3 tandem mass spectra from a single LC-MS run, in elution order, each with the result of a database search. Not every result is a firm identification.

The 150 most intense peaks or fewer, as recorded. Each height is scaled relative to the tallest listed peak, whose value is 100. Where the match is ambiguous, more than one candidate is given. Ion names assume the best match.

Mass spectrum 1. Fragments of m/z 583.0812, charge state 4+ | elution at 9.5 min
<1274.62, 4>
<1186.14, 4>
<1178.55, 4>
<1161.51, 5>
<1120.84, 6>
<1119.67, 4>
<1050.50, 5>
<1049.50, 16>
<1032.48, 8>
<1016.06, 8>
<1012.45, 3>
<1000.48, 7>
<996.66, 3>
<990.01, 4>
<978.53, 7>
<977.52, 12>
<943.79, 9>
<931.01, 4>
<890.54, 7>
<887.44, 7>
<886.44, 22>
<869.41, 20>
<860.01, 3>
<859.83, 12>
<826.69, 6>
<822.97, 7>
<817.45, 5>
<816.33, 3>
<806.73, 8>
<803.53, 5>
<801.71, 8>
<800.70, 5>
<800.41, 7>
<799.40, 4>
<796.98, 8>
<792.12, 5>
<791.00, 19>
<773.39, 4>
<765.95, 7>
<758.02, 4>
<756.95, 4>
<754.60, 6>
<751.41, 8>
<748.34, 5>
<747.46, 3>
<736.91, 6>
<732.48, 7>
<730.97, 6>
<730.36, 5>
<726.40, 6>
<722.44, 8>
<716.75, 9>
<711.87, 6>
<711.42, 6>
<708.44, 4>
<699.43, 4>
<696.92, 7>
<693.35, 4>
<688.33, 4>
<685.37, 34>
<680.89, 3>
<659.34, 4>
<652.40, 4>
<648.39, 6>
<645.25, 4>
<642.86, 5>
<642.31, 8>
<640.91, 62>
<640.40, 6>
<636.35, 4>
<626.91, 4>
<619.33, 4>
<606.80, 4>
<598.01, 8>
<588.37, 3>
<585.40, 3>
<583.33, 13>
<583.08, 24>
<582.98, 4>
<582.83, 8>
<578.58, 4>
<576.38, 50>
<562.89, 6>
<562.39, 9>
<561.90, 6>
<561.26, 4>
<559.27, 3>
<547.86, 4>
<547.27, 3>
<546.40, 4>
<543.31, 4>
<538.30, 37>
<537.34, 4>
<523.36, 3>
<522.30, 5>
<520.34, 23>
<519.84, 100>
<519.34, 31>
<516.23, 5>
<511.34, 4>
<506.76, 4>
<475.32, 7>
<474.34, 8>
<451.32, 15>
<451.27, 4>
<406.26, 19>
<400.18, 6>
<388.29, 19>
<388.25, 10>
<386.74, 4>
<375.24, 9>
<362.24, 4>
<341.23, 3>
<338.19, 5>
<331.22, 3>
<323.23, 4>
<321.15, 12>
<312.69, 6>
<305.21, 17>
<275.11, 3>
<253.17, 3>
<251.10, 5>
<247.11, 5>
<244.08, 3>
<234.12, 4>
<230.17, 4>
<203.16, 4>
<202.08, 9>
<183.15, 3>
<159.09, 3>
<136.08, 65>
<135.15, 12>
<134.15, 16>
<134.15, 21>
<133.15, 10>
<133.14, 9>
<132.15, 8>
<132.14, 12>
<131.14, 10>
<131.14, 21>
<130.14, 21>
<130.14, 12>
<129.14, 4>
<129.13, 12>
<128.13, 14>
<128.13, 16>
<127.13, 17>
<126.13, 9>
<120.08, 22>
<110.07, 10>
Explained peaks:
| m/z | ion |
|---|---|
| 338.19 | y2 +RY |
| 451.27 | y3 +I |
| 538.30 | y4 +S |
| 685.37 | y5 +F |
| 799.40 | y6 +N |
| 886.44 | y7 +S |
| 1049.50 | y8 +Y |
| 1178.55 | y9 +E |
| 406.26 | b1 +[TMTpro]-T |
| 519.34 | b2 +I |
| 519.84 | b4^2 +SK[TMTpro] |
| 576.38 | b5^2 +L |
| 640.91 | b6^2 +E |
| 722.44 | b7^2 +Y |
| 765.95 | b8^2 +S |
| 822.97 | b9^2 +N |
| 716.75 | b13^3 |
| 321.15 | y2-NH3 |
| 869.41 | y7-NH3 |
| 1032.48 | y8-NH3 |
| 1161.51 | y9-NH3 |
| 1274.62 | y10-NH3 |
| 588.37 | b3-H2O |
| 511.34 | b4-NH3^2 |
| 756.95 | b8-H2O^2 |
| 931.01 | b11-H2O^2 |
| 578.58 | prec-H2O^4 |
| 583.08 | prec^4 |
| 202.08 | int. SN |
| 251.10 | int. YS |
| 520.34 | int. SK[TMTpro] |
| 120.08 | imm. F |
| 136.08 | imm. Y |
| 305.21 | tag ion |
| 126.13 | reporter ion |
| 127.13 | reporter ion |
| 128.13 | reporter ion |
| 128.13 | reporter ion |
| 129.13 | reporter ion |
| 129.14 | reporter ion |
| 130.14 | reporter ion |
| 130.14 | reporter ion |
| 131.14 | reporter ion |
| 131.14 | reporter ion |
| 132.14 | reporter ion |
| 132.15 | reporter ion |
| 133.14 | reporter ion |
| 133.15 | reporter ion |
| 134.15 | reporter ion |
| 134.15 | reporter ion |
| 135.15 | reporter ion |
| 583.33 | prec^4+i |
| 887.44 | y7+i |
| 1050.50 | y8+i |
Best match: [TMTpro]-TISK[TMTpro]LEYSNFSIRY (99%)
Intensity explained: 62%
Cleavages seen: 12 of 13

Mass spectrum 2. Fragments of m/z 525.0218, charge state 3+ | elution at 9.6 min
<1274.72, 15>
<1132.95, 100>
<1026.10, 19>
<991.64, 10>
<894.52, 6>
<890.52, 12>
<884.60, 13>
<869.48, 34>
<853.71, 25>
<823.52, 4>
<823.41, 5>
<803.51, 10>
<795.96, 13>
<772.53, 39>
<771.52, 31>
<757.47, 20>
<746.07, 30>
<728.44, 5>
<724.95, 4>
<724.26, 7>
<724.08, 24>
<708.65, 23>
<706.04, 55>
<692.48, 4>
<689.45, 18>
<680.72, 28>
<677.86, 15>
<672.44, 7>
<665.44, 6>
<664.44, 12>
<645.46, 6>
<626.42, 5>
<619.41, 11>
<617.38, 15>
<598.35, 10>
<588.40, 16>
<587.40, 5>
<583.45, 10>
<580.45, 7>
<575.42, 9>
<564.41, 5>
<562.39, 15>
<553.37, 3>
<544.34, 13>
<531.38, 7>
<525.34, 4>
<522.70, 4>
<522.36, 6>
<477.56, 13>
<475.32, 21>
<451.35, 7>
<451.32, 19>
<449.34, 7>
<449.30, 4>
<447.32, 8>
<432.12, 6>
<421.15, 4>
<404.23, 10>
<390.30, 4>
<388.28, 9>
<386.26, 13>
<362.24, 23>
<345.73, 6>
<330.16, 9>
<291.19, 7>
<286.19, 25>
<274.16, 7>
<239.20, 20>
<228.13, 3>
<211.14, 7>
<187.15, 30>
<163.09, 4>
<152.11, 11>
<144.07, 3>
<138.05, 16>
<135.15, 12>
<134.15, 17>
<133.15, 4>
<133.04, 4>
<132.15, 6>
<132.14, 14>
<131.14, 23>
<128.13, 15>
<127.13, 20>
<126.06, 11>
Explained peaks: none made
Best match: unknown

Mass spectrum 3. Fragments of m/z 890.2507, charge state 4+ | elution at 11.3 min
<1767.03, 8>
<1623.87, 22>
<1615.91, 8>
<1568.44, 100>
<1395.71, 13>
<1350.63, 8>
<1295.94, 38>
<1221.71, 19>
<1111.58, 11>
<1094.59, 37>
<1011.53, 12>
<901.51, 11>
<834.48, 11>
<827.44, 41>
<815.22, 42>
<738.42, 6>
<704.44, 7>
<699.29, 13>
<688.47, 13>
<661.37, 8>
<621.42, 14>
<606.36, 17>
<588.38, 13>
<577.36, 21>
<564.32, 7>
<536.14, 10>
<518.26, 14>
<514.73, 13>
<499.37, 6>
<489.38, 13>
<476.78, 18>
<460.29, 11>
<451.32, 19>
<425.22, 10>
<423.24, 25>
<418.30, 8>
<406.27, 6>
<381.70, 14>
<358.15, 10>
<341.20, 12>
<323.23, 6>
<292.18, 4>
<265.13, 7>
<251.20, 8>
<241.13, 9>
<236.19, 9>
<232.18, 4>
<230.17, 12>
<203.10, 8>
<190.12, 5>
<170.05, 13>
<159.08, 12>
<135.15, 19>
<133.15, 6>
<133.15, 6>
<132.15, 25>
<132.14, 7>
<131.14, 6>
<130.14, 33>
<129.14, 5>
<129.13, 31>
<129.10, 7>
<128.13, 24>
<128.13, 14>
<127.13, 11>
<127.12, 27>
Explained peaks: none made
Best match: no peptide assigned

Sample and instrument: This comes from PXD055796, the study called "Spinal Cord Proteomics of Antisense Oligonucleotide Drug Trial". The sample derives from Homo sapiens. Experimental condition: run type: fraction series; material: spinal cord tissue; extract: high-pH reversed-phase peptide fraction; fraction: 25. Enzymatic digestion was performed using trypsin. Mass spectrometer Orbitrap Astral, fragmentation HCD.